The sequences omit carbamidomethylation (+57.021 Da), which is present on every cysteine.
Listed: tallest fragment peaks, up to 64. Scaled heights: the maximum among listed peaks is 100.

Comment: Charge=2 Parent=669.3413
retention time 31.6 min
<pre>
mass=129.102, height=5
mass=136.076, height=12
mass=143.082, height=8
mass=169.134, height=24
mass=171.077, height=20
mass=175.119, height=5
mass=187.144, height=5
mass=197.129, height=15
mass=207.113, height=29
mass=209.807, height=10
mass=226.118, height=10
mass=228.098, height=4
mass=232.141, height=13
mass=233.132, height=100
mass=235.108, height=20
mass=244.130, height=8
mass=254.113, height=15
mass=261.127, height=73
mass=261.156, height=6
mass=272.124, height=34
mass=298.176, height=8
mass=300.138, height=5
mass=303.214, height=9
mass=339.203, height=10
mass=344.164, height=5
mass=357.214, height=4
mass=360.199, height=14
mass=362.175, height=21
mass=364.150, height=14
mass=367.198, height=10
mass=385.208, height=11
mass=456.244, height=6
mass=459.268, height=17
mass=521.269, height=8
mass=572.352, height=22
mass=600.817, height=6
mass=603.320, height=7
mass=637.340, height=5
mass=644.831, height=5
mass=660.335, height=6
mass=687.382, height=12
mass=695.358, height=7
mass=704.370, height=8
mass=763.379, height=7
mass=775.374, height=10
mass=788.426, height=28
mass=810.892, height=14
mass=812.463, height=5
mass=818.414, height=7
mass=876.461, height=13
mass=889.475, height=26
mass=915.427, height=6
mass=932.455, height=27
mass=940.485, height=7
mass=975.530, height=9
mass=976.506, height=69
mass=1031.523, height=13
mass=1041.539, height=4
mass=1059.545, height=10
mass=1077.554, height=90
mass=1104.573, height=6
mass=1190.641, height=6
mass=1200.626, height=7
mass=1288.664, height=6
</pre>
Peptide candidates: {"M(+15.99)LTSTTDIVQGR": 0.99}
Modified residues: oxidation on M1
Formula: C54H96N16O21S
Precursor mass error: +1.8 ppm
Explained intensity: 56%
Bond coverage: 11 of 11
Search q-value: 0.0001
From protein: UPF0145 protein sll118 (sll1118, P73346)
Residues: 1-12
Taxon: Synechocystis sp.
Measured neutral mass: 1336.668 Da
Assigned peaks:
175.119,y1
232.141,y2
360.199,y3
459.268,y4
572.352,y5
687.382,y6
788.426,y7
889.475,y8
976.506,y9
1077.554,y10
1190.641,y11
261.127,b2
362.175,b3
1059.545,y10-18
197.129,b2-64
298.176,b3-64
344.164,b3-18
385.208,b4-64
233.132,a2
637.340,prec-64(2+)
660.335,prec-18(2+)
456.244,DIVQ internal

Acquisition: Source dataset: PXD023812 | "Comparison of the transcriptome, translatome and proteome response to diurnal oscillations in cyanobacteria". Taxonomy: Synechocystis sp. PCC 6803 substr. GT-I. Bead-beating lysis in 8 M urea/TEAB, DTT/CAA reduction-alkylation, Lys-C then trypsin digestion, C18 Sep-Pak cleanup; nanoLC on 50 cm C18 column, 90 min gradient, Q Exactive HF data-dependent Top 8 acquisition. Sample details: strain: PCC 6803 substrain GT-I; material: cells; medium: BG-11; setting: turbidostat photobioreactor, artificial day-night light regime, 7% CO2. Cleaved with trypsin. Setup: Q Exactive HF, HCD.